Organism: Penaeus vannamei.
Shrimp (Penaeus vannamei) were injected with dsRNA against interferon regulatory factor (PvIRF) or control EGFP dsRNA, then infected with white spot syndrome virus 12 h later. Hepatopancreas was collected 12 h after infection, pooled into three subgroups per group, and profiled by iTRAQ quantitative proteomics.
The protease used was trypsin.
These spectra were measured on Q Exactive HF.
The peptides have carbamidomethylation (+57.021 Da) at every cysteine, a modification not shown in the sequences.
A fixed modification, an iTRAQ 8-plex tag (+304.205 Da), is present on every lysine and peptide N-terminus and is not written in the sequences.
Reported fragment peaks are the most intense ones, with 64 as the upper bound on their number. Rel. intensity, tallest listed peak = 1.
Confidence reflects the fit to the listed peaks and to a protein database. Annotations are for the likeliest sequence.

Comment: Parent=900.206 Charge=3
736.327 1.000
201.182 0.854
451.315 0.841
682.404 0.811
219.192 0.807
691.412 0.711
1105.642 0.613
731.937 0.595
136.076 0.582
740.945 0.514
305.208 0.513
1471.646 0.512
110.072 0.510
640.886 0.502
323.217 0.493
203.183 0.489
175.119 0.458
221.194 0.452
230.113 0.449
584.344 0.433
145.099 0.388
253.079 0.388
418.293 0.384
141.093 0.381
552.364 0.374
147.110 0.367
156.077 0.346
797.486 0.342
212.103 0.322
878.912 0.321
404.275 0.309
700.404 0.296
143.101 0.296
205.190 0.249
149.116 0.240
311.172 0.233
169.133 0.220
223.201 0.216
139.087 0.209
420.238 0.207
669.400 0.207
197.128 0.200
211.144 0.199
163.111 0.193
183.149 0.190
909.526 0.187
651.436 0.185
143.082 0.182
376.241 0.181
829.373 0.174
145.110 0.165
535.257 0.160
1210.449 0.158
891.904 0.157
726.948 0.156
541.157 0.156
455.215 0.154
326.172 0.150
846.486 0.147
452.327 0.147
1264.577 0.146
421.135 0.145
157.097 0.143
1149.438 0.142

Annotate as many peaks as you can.
451.315: y1; 552.364: y2; 651.436: y3; 909.526: y5; 1105.642: y7; 420.238: b1; 535.257: b2; 584.344: b5^2+; 640.886: b6^2+; 691.412: b7^2+; 740.945: b8^2+; 797.486: b9^2+; 682.404: b7-H2O^2+; 731.937: b8-H2O^2+; 326.172: internal-PVE; 455.215: internal-PVEE

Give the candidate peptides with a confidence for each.
DDKTVITVLPVEEVTK 0.99

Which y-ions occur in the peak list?
y1, y2, y3, y5 and y7.